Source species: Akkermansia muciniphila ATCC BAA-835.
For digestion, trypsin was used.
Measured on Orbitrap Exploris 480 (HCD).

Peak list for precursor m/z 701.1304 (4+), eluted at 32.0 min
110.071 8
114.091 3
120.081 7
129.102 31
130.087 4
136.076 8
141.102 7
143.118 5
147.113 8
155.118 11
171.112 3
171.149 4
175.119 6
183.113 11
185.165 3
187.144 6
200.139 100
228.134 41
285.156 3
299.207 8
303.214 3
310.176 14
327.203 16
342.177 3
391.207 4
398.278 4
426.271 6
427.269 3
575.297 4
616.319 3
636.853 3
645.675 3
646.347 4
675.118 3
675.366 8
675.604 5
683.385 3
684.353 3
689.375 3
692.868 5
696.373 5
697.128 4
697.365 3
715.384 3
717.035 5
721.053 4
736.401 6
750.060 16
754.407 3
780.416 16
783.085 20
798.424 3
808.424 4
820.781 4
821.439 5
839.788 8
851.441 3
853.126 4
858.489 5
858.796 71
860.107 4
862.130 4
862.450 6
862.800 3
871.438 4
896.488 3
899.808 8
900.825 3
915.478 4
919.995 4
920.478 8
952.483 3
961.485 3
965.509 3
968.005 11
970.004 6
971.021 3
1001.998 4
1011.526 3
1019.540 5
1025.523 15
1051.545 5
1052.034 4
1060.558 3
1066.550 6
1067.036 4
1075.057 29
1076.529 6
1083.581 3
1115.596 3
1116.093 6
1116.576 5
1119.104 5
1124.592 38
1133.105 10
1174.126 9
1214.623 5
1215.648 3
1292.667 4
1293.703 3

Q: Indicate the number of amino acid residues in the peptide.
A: 24 residues long.

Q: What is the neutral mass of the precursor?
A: Mass (neutral) 2800.492 Da, computed as (m/z − 1.00728) × 4.

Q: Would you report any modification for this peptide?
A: No, nothing to report.

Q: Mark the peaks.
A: y1 +K 147.113; y2 +Y 310.176; y6 736.401; y10++ 636.853; y12++ +MR 780.416; y15++ +FID 968.005; y15+++ 645.675; y16++ +D 1025.523; y17++ +V 1075.057; y17+++ 717.035; y18++ +V 1124.592; y18+++ 750.060; y19++ +V 1174.126; y19+++ 783.085; y20+++ +L 820.781; y21+++ +G 839.788; y22+++ +G 858.796; y23+++ +I 896.488; b2 +NI 228.134; b3 +G 285.156; b4 +G 342.177; b18+++ 689.375; b21+++ +QQA 798.424; y1-H2O 129.102; y1-NH3 130.087; y17-NH3++ 1066.550; y18-H2O++ 1115.596; a2 200.139; int IG-CO 143.118; int IG 171.112; int GGLV 327.203; imm H 110.071; imm F 120.081; imm Y 136.076; y18-H2O++ M+1 1116.093

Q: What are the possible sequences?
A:
- NIGGLVVVDFIDMRHRKDQQAVYK (firm, 99%)